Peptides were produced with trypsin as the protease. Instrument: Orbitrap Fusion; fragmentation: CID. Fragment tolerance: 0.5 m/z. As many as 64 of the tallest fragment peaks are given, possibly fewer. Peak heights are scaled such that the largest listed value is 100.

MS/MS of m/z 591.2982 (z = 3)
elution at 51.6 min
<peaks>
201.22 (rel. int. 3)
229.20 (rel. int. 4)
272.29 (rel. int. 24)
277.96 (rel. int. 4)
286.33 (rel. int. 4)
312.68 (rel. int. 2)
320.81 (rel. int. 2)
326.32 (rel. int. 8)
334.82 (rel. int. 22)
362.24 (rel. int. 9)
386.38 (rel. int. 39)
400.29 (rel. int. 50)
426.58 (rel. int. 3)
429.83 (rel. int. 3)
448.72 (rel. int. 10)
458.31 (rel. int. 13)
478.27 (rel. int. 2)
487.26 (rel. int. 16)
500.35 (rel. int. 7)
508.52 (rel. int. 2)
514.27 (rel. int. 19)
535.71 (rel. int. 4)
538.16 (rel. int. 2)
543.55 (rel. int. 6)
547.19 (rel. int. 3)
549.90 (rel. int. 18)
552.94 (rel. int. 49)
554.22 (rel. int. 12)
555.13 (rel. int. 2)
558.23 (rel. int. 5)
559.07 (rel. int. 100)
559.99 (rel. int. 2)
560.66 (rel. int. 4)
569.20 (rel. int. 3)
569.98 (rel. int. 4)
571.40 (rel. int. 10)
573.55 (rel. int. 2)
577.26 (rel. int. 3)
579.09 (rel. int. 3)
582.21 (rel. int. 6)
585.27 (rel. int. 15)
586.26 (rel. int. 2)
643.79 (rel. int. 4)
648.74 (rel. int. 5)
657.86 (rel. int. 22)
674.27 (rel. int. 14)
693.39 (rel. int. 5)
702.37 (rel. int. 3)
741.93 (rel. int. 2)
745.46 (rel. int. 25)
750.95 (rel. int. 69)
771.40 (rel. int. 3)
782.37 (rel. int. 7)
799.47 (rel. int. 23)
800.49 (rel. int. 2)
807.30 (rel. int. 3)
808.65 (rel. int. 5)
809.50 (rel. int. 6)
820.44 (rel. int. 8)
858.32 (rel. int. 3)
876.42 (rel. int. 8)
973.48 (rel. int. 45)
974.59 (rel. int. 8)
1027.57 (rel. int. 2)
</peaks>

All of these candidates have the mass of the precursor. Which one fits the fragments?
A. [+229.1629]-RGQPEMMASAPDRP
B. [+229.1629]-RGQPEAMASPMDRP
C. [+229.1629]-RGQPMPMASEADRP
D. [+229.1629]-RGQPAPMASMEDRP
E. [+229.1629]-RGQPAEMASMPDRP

C = [+229.1629]-RGQPMPMASEADRP. b and y ions matched: 10 for A, 12 for B, 22 for C, 8 for D and 12 for E.

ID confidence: very strong
Ions assigned:
272.29 → y2
334.82 → b4 2+
386.38 → b1
400.29 → b5 2+
448.72 → b6 2+
458.31 → y4
487.26 → y9 2+
514.27 → b7 2+
549.90 → b8 2+
552.94 → y10 2+
571.40 → b3
657.86 → b10 2+
674.27 → y6
693.39 → b11 2+
745.46 → y7
750.95 → b12 2+
799.47 → b5
800.49 → b5 iso1
876.42 → y8
973.48 → y9
974.59 → y9 iso1
1027.57 → b7